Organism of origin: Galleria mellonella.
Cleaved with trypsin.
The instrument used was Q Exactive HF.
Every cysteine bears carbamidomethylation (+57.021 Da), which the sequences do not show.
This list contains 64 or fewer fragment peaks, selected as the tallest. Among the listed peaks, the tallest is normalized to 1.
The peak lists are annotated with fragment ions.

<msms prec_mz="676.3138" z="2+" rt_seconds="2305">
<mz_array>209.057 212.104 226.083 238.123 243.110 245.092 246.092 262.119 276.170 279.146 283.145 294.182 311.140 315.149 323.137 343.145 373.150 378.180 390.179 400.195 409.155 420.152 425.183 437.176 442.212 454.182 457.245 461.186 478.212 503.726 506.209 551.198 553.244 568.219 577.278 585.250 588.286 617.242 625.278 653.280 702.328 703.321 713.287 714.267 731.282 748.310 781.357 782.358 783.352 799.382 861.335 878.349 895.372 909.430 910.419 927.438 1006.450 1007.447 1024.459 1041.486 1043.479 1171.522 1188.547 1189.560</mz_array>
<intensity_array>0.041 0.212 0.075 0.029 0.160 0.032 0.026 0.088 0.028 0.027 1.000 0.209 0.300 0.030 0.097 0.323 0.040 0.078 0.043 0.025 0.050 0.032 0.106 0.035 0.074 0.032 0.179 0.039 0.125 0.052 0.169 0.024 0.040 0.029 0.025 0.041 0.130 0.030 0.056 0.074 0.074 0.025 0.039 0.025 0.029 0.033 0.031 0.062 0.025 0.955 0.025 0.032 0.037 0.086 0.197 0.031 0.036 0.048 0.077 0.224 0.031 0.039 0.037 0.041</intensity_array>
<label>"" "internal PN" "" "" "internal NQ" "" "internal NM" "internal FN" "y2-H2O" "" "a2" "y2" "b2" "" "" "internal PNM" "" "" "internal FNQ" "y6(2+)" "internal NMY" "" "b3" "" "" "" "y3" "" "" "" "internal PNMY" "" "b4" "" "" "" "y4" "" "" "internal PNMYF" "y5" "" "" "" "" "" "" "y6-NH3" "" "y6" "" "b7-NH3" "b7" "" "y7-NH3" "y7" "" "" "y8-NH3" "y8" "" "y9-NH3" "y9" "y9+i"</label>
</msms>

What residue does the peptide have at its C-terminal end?
K (lysine).

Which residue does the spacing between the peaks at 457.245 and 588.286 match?
Observed difference: 131.041. Matching residue: methionine (M). Residue mass: 131.040.

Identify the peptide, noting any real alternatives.
YFNQPNMYFK (very strong, 99%)

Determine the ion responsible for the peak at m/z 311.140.
It is b2 at m/z 311.140: the first 2 residues (YF), charge 1+.

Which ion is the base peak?
The signal at m/z 283.145 is annotated a2: the first 2 residues (YF), charge 1+, minus CO.

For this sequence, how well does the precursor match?
That is an error of +4.7 ppm, since the calculated m/z is 676.3106.